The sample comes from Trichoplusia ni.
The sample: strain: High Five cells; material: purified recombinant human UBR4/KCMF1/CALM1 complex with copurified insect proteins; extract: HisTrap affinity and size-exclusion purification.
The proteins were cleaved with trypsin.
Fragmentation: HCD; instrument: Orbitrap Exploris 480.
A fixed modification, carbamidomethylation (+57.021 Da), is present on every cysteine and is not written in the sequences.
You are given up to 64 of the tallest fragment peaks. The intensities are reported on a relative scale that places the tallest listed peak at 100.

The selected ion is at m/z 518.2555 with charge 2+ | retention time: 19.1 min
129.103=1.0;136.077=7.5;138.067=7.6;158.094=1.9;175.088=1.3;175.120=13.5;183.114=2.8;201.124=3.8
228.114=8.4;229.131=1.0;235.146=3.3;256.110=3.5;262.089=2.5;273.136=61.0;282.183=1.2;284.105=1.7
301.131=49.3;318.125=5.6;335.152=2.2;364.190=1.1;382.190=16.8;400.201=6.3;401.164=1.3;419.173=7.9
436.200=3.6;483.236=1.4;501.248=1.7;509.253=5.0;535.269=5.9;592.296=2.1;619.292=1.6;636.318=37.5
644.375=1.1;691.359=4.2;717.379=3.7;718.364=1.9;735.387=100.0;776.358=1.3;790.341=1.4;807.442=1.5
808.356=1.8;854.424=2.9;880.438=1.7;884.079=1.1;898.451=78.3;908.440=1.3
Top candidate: HYVTVTCR - 99%
Mass error: -0.3 ppm | Explained intensity: 90% | Bond coverage: 7 of 7 | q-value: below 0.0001 | From protein: Protein PTCD3 homolog, mitochondrial-like (LOC113508484, A0A7E5X4M0) | Position in protein: 442-449 | Order not fixed by the main ion series: none
Annotated peaks:
mz,ion
136.077,imm(Y)
158.094,y1-17
175.120,y1
183.114,internal-VT-18
201.124,internal-VT
262.089,internal-TC
273.136,a2
301.131,b2
318.125,y2-17
335.152,y2
364.190,internal-YVT
382.190,b3-18
400.201,b3
419.173,y3-17
436.200,y3
483.236,b4-18
501.248,b4
509.253,parent-18^2+
535.269,y4
619.292,y5-17
636.318,y5
717.379,y6-18
718.364,y6-17
735.387,y6
880.438,y7-18
898.451,y7